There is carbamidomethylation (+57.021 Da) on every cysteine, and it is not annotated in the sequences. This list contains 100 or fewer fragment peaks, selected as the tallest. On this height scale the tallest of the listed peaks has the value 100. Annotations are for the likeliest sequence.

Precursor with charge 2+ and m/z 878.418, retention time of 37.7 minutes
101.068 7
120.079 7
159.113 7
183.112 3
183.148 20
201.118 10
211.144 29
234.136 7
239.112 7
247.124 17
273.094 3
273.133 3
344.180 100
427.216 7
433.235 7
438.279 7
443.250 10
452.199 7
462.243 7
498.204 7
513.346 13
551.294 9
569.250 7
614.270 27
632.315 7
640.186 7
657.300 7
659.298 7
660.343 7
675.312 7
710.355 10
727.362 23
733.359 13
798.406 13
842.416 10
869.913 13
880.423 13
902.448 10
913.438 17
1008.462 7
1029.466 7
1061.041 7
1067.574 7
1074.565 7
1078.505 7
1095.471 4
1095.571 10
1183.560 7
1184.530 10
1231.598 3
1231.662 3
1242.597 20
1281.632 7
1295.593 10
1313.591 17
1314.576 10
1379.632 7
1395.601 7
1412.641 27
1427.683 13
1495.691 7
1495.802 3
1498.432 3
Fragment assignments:
247.124 → y2
344.180 → y3
443.250 → y4
1029.466 → y10
614.270 → b5
727.362 → b6
798.406 → b7
913.438 → b8
1184.530 → b11
1313.591 → b12
1412.641 → b13
1295.593 → b12-18
1395.601 → b13-17
869.913 → p-17(2+)
183.148 → int PL-28
211.144 → int PL
Peptide: DLQQEIADGDVEVPLD
Probability correct: 0.99
Species: Actinidia chinensis
Observed mass: 1754.821 Da
Order taken from the database: D1-E5, G9-V11, L15-D16

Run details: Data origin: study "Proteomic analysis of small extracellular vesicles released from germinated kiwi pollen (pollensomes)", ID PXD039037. Sample: Actinidia chinensis. Extracellular vesicles (pollensomes) were isolated from the medium of kiwi pollen germinated in vitro and profiled by proteomics. The aim was to characterise the vesicle proteome and its markers such as ALIX homolog. The sample: material: extracellular vesicles from pollen; treatment: germinated pollen; medium: germination medium (10% sucrose, boric acid, calcium nitrate). Enzyme used for proteolysis: trypsin. Instrument: TripleTOF 6600.